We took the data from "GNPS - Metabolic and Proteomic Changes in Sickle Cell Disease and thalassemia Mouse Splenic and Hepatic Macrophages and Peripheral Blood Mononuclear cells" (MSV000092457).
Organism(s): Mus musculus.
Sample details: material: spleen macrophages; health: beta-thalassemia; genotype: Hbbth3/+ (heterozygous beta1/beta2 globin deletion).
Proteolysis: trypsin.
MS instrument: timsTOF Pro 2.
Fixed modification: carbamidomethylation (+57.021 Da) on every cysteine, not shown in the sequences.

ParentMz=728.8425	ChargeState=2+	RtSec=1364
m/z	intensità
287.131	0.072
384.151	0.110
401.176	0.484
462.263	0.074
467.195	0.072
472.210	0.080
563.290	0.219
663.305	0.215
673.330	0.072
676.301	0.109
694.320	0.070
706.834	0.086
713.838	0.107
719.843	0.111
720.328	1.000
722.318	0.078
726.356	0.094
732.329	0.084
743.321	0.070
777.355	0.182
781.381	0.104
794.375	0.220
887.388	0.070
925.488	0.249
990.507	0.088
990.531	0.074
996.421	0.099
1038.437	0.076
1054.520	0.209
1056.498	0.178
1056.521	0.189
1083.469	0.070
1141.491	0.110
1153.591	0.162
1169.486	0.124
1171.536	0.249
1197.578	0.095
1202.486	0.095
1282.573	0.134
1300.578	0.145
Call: REDAGFTW(+31.99)SSLR
How sure: probable
Modified residues: dioxidation on W8
Elemental formula: C62H93N19O22
Calculated monoisotopic mass: 1455.6743 Da
Matched intensity: 57%
Backbone bonds with an ion: 9 of 11
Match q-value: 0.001
Species: Mus musculus
Residues whose order the peaks leave open: G5-F6
Fragment annotation:
384.151 b3-NH3
401.176 b3
462.263 y4
467.195 internal FTW(+31.99)
472.210 b4
663.305 y5-NH3
676.301 b6
719.843 parent-H2O(2+)
720.328 parent-NH3(2+)
777.355 b7
781.381 y6
1056.521 y9
1141.491 a10
1169.486 b10
1171.536 y10
1282.573 b11
1300.578 y11